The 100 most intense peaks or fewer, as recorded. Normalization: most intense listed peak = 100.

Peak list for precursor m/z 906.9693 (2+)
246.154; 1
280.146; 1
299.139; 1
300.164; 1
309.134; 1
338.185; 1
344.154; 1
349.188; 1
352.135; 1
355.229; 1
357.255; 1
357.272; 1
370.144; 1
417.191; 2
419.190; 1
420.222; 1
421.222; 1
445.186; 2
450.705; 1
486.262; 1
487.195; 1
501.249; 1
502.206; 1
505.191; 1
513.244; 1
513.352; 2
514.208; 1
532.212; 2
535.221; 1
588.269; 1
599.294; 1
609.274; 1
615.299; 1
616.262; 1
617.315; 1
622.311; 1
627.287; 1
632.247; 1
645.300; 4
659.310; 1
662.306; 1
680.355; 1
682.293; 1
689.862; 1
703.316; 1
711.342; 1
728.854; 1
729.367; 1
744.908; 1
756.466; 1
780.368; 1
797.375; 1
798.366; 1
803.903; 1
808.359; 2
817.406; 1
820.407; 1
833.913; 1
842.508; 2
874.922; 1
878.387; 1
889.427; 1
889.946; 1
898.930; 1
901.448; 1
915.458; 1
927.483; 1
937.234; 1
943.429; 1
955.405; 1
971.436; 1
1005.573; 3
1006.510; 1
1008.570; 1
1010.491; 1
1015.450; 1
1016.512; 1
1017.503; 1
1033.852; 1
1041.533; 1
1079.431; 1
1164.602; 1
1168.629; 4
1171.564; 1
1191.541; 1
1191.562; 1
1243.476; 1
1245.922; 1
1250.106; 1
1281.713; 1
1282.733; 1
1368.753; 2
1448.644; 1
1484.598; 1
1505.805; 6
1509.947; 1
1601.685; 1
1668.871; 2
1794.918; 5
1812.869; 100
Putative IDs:
1. GSYHSLYYSIERPLK (prob. 0.99)
Chemical formula: C84H125N21O24
Matched intensity: 21%
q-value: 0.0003
Protein: Very-long-chain (3R)-3-hydroxyacyl-CoA dehydratase 2 (Hacd2, Q9D3B1)
Organism: Mus musculus
Residues whose order the peaks leave open: G1-S2, S9-I10, P13-L14
Annotated peaks: 338.19 internal HSL, 357.26 y3+, 445.19 b4+, 501.25 internal YHSL, 513.35 y4+, 514.21 b5-H2O+, 532.21 b5+, 627.29 b6-H2O+, 645.30 b6+, 728.85 b12++, 744.91 y12-NH3++, 780.37 a7+, 808.36 b7+, 833.91 b14++, 842.51 y7+, 943.43 a8+, 971.44 b8+, 1005.57 y8+, 1168.63 y9+, 1171.56 b10+, 1281.71 y10+, 1368.75 y11+, 1505.81 y12+, 1668.87 y13+

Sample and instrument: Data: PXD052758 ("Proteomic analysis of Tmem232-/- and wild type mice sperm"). Sample from Mus musculus. Cleavage enzyme: trypsin. The instrument was timsTOF Pro. Note that fragments of known charge are reported as if singly charged.